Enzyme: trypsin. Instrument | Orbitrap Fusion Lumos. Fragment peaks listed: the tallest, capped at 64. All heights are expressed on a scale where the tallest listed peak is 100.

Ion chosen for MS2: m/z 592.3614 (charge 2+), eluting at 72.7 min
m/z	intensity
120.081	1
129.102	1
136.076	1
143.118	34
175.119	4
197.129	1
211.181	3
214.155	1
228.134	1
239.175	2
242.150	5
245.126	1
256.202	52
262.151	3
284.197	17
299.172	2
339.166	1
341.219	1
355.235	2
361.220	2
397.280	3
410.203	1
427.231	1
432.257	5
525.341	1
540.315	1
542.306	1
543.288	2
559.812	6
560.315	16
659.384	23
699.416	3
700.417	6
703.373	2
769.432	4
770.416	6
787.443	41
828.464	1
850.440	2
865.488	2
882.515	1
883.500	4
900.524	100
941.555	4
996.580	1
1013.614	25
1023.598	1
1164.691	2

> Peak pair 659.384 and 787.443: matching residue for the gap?
gap=128.059; residue=glutamine (Q); residue mass=128.059

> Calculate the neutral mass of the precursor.
Multiplying (m/z − 1.00728) by 2 gives a neutral mass of 1182.708 Da.

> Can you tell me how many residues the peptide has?
A total of 10 residues.

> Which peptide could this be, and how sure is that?
[Carbamidomethyl]-LLLQVQAVSR (fairly high)

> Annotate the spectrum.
{"175.119": "y1", "262.151": "y2", "361.220": "y3", "432.257": "y4", "560.315": "y5", "659.384": "y6", "787.443": "y7", "900.524": "y8", "1013.614": "y9", "284.197": "b2", "397.280": "b3", "525.341": "b4", "245.126": "y2-NH3", "542.306": "y5-H2O", "543.288": "y5-NH3", "769.432": "y7-H2O", "770.416": "y7-NH3", "882.515": "y8-H2O", "883.500": "y8-NH3", "996.580": "y9-NH3", "143.118": "a1", "256.202": "a2", "214.155": "int(LQ-CO)", "228.134": "int(QV)", "242.150": "int(LQ)", "299.172": "int(VQA)", "341.219": "int(LQV)", "355.235": "int(LLQ)", "427.231": "int(QVQA)"}

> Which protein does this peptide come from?
ADP/ATP translocase (g.14625, A0A1B6FIQ2, Cuerna arida), residues 35 to 44.

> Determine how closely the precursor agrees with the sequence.
Against the calculated m/z of 592.3615, the error is -0.2 ppm.